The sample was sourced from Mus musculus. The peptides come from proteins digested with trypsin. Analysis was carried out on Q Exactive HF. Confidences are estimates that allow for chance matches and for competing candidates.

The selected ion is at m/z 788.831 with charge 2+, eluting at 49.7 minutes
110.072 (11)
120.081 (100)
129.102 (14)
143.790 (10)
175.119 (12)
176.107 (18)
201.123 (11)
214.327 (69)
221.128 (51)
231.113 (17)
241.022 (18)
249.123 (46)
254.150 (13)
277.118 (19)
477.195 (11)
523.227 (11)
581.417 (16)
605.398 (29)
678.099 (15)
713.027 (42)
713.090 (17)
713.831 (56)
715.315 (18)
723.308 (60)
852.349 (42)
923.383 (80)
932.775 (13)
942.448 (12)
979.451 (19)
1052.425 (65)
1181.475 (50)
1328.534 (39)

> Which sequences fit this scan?
FTFEEAEAEC(+57.02)TSR
How sure: 99%

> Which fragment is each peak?
120.081: Imm-F | 175.119: y1 | 221.128: a2 | 231.113: b2-H2O | 249.123: b2 | 277.118: internal FE | 477.195: internal FEEA | 523.227: y4 | 723.308: y6 | 852.349: y7 | 923.383: y8 | 1052.425: y9 | 1181.475: y10 | 1328.534: y11

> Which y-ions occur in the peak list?
y1, y4, y6, y7, y8, y9, y10 and y11.

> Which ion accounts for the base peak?
Assignment for m/z 120.081: Imm-F, i.e. the immonium ion of phenylalanine.

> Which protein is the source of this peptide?
Versican core protein (Vcan, Q62059), residues 261 to 273.